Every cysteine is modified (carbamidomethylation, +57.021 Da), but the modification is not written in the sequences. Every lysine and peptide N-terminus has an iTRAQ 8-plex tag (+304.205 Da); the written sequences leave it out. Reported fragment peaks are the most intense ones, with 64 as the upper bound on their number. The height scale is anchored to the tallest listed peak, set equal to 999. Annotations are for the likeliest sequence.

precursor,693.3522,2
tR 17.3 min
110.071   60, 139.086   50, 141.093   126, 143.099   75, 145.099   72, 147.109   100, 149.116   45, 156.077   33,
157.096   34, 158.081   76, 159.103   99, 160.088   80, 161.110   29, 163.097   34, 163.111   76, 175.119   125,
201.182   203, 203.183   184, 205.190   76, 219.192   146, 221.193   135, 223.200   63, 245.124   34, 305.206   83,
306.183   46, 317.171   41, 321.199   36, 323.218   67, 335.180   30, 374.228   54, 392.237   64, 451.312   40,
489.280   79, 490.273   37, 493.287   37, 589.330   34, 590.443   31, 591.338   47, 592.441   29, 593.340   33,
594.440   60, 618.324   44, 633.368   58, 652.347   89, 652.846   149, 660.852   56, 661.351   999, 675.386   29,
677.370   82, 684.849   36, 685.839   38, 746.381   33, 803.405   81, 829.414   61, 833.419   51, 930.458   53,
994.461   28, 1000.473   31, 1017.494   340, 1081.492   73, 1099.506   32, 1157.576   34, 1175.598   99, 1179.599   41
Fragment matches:
mz,ion
175.12,y1+
245.12,y2-NH3+
392.24,b1+
489.28,y4+
493.29,b2+
618.32,y5+
661.35,parent-CH4SO++
684.85,parent-NH3++
746.38,y6+
829.41,y7-CH4SO+
930.46,y8-CH4SO+
994.46,y8+
Possible peptides: {"STM(ox)QELNSR": 0.90}
Mods: oxidation on M3
Elemental formula: C48[13C]7H96N17[15N]O21S
Precursor error: -1.8 ppm
Bonds covered: 6 of 8
Source protein: Keratin, type I cytoskeletal 9 (KRT9, P35527)
Position in protein: 155-163
Observed mass: 1384.690 Da

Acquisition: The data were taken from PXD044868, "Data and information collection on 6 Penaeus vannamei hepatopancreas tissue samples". Sampled organism(s): Penaeus vannamei. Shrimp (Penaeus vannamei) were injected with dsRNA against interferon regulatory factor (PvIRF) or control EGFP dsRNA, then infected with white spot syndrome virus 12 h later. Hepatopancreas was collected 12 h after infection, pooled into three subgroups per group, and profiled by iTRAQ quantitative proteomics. Recorded for this sample: material: hepatopancreas; treatment: white spot syndrome virus infection; time: 12 h post infection. Digestion enzyme: trypsin. Instrument of acquisition: Q Exactive HF.